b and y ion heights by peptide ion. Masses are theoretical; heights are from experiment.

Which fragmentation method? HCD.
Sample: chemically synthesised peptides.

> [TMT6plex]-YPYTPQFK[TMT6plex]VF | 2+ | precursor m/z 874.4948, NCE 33
393.234:100 (b1)
1355.756:49 (y9)
994.592:44 (y6)
742.421:25 (b8 2+)
791.955:24 (b9 2+)
754.397:22 (b4)
622.413:10 (y3)
653.350:10 (b3)
1095.640:9 (y7)
678.382:8 (y9 2+)
769.481:8 (y4)
490.286:4 (b2)
497.800:4 (y6 2+)
1258.703:4 (y8)
548.324:3 (y7 2+)
897.540:3 (y5)
1126.577:3 (b7)
979.509:2 (b6)
265.155:1 (y2)

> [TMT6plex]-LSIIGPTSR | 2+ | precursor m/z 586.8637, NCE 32
830.473:100 (y8)
656.454:69 (b4)
713.476:60 (b5)
343.254:57 (b1)
543.370:56 (b3)
175.119:46 (y1)
430.286:36 (b2)
517.273:33 (y5)
630.357:32 (y6)
998.608:21 (b8)
743.441:20 (y7)
911.576:18 (b7)
460.251:10 (y4)
262.151:7 (y2)

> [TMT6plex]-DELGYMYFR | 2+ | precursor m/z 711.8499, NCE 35
175.119:100 (y1)
807.409:79 (b5)
938.449:67 (b6)
345.197:63 (b1)
644.345:48 (b4)
474.240:43 (b2)
1078.503:36 (y8)
949.460:25 (y7)
1101.512:22 (b7)
836.376:17 (y6)
587.324:13 (b3)
322.187:11 (y2)
1248.581:11 (b8)
616.291:10 (y4)
485.251:9 (y3)
475.234:7 (y7 2+)

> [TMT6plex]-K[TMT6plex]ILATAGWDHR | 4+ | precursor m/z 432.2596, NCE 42
312.178:100 (y2)
407.302:95 (b3 2+)
350.760:69 (b2 2+)
442.820:56 (b4 2+)
175.119:42 (y1)
294.218:32 (b1 2+)
493.344:25 (b5 2+)
427.205:13 (y3)
670.306:9 (y5)
528.863:6 (b6 2+)
156.593:5 (y2 2+)
557.373:4 (b7 2+)
587.428:4 (b1)
613.284:3 (y4)
741.343:3 (y6)
214.106:2 (y3 2+)
335.656:2 (y5 2+)
700.512:2 (b2)
813.596:2 (b3)
884.633:2 (b4)
205.100:1 (y4 3+)
307.146:1 (y4 2+)

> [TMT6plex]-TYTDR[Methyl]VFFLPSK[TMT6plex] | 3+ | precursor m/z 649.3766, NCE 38
560.361:100 (y3)
618.887:32 (y8 2+)
710.356:27 (b4)
376.276:18 (y1)
673.445:17 (y4)
280.684:15 (y3 2+)
693.885:15 (b9 2+)
463.308:14 (y2)
637.343:14 (b8 2+)
440.740:10 (b5 2+)
808.456:9 (y11 2+)
331.218:8 (b1)
820.513:8 (y5)
967.581:8 (y6)
1386.762:6 (b9)
494.281:5 (b2)
595.329:5 (b3)
563.808:4 (b7 2+)
1066.650:4 (y7)
726.924:3 (y10 2+)
490.274:2 (b6 2+)
676.400:2 (y9 2+)
785.927:2 (b11 2+)
880.473:2 (b5)
1273.678:2 (b8)
337.226:1 (y4 2+)

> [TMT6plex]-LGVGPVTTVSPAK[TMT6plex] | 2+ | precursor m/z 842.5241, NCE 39
544.366:100 (y3)
400.276:81 (b2)
631.398:73 (y4)
499.344:64 (b3)
376.276:48 (y1)
556.366:44 (b4)
343.254:42 (b1)
1185.704:22 (y10)
954.582:21 (b8)
752.487:20 (b6)
932.561:20 (y7)
831.514:19 (y6)
1140.683:19 (b10)
730.466:18 (y5)
1053.651:17 (b9)
853.534:15 (b7)
1128.683:12 (y9)
1341.794:9 (y12)
447.313:5 (y2)
653.418:5 (b5)
1031.630:3 (y8)
1284.772:2 (y11)
1308.772:2 (b12)

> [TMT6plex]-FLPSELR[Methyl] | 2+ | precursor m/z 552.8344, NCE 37
189.135:100 (y1)
302.219:91 (y2)
490.323:69 (b2)
377.239:58 (b1)
803.450:48 (b5)
615.346:31 (y5)
728.430:19 (y6)
674.407:15 (b4)
916.534:7 (b6)

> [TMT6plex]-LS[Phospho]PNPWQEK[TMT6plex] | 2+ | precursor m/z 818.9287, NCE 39
916.509:100 (y5)
376.276:91 (y1)
343.254:74 (b1)
505.318:54 (y2)
633.377:50 (y3)
1127.605:34 (y7)
819.456:27 (y4)
721.348:11 (b4)
1030.552:11 (y6)
458.758:6 (y5 2+)
510.253:6 (b2)

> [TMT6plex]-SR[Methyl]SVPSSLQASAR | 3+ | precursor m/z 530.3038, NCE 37
593.343:100 (b9 2+)
532.284:92 (y5)
175.119:79 (y1)
529.314:73 (b8 2+)
404.225:67 (y4)
472.772:61 (b7 2+)
916.485:60 (y9)
458.746:57 (y9 2+)
628.862:50 (b10 2+)
732.400:43 (y7)
819.432:39 (y8)
287.679:38 (b3 2+)
672.378:34 (b11 2+)
645.368:29 (y6)
333.188:23 (y3)
244.163:21 (b2 2+)
429.256:21 (b6 2+)
337.213:18 (b4 2+)
707.896:14 (b12 2+)
673.419:12 (b4)
508.280:11 (y10 2+)
944.536:10 (b7)
1015.553:10 (y10)
246.156:9 (y2)
1057.620:9 (b8)
1102.585:7 (y11)
385.740:6 (b5 2+)
317.202:4 (b1)
266.646:3 (y5 2+)
574.351:3 (b3)
857.504:3 (b6)